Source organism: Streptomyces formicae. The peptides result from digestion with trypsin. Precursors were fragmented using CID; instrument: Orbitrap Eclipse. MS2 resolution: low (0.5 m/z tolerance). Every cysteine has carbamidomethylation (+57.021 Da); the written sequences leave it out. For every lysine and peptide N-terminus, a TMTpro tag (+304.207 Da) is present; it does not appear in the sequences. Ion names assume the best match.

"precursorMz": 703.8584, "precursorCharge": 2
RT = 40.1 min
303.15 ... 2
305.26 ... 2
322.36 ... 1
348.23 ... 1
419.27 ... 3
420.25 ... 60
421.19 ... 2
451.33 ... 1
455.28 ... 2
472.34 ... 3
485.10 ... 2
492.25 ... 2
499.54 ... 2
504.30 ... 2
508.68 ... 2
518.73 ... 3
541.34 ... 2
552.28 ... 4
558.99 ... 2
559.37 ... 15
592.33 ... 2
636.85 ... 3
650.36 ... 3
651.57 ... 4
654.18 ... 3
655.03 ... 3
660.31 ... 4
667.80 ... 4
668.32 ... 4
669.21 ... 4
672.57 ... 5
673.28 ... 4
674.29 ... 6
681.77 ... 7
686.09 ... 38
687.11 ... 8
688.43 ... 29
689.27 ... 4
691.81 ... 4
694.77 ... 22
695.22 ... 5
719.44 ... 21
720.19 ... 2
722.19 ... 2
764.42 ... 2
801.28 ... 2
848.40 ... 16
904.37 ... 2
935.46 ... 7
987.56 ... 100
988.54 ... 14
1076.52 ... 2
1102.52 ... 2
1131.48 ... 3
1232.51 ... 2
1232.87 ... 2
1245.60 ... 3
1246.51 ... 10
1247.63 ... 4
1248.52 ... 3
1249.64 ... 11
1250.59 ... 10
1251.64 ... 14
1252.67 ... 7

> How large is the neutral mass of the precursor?
The calculation (m/z − 1.00728) × 2 returns 1405.702 Da.

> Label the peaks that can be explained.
[(472.34, "y4"), (559.37, "y5 +S"), (688.43, "y6 +E"), (987.56, "y9 +PSD"), (420.25, "b1 +D"), (719.44, "b4 +PSD"), (848.40, "b5 +E"), (935.46, "b6 +S"), (1131.48, "b8 +PV"), (1232.51, "b9 +T"), (541.34, "y5-H2O"), (694.77, "precursor-H2O²⁺"), (421.19, "b1+i"), (689.27, "y6+i"), (988.54, "y9+i")]

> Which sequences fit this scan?
1) DPSDESPVTR (99%)

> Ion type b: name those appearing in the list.
b1, b4, b5, b6, b8 and b9.

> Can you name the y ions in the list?
y4, y5, y6 and y9.

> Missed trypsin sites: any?
Count: 0.

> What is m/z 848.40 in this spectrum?
The peak at m/z 848.40 belongs to b5, i.e. the first 5 residues (DPSDE), charge 1+.